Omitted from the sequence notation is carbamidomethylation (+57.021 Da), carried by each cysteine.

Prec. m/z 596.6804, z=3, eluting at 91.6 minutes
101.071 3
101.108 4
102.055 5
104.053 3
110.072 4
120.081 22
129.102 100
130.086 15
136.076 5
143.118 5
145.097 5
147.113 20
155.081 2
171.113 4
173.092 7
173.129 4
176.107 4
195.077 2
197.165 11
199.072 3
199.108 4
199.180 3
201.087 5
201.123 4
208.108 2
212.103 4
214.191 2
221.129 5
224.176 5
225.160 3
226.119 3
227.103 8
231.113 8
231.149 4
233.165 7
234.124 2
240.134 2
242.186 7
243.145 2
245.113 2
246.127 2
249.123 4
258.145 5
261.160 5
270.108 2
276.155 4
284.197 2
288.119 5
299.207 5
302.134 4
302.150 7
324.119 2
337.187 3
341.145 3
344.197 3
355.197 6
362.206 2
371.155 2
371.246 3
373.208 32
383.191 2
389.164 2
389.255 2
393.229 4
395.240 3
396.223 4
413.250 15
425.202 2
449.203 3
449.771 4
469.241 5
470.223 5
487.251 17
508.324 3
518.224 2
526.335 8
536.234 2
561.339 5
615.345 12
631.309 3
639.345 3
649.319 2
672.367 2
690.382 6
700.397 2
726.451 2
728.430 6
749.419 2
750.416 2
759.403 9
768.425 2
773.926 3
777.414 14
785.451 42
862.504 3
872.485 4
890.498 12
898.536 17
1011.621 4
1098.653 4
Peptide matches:
* KLFTAESLIGLKNPEK	almost certain
Mods: none
Elemental formula: C82H138N20O24
Calculated mass: 1787.0193 Da
Precursor mass error: +0.0 ppm
Protein match: Coatomer subunit delta (Arcn1, Q5XJY5)
Protein positions: 336-351
Organism: Mus musculus
Measured neutral mass: 1787.019 Da
Order not shown by the fragments: K1-L2, T4-A5
Assignments:
y1: 147.113
y2: 276.155
y3: 373.208
y4: 487.251
y5: 615.345
y6: 728.430
y7: 785.451
y7^2: 393.229
y8: 898.536
y8^2: 449.771
y9: 1011.621
y10: 1098.653
y13^2: 700.397
y14^2: 773.926
b2: 242.186
b3: 389.255
b5: 561.339
b6: 690.382
b7: 777.414
b8: 890.498
y1-H2O: 129.102
y1-NH3: 130.086
y2-H2O: 258.145
y3-H2O: 355.197
y4-H2O: 469.241
y4-NH3: 470.223
y7-NH3: 768.425
b2-H2O: 224.176
b2-NH3: 225.160
b3-H2O: 371.246
b6-H2O: 672.367
b7-H2O: 759.403
b8-H2O: 872.485
a1: 101.108
a2: 214.191
a7: 749.419
a8: 862.504
int. IG-CO: 143.118
int. TA-CO: 145.097
int. TA-H2O: 155.081
int. IG: 171.113
int. TA: 173.092
int. SL-CO: 173.129
int. PE-CO: 199.108
int. AE: 201.087
int. SL: 201.123
int. NP: 212.103
int. FT-CO: 221.129
int. PE: 227.103
int. FT-H2O: 231.113
int. LF-CO: 233.165
int. KN: 243.145
int. FT: 249.123
int. LF: 261.160
int. AES-H2O: 270.108
int. LIG: 284.197
int. AES: 288.119
int. GLK: 299.207
int. TAE: 302.134
int. NPE: 341.145
int. LFT-H2O: 344.197
int. LFT: 362.206
int. TAES: 389.164
int. GLKN: 413.250
int. FTAE: 449.203
imm E: 102.055
imm F: 120.081

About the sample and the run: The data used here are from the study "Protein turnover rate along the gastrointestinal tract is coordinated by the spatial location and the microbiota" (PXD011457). Sample source (organism): Mus musculus. The sample: fraction: SAX fraction pH 11. The enzyme used for digestion was trypsin. How were the ions fragmented? By HCD.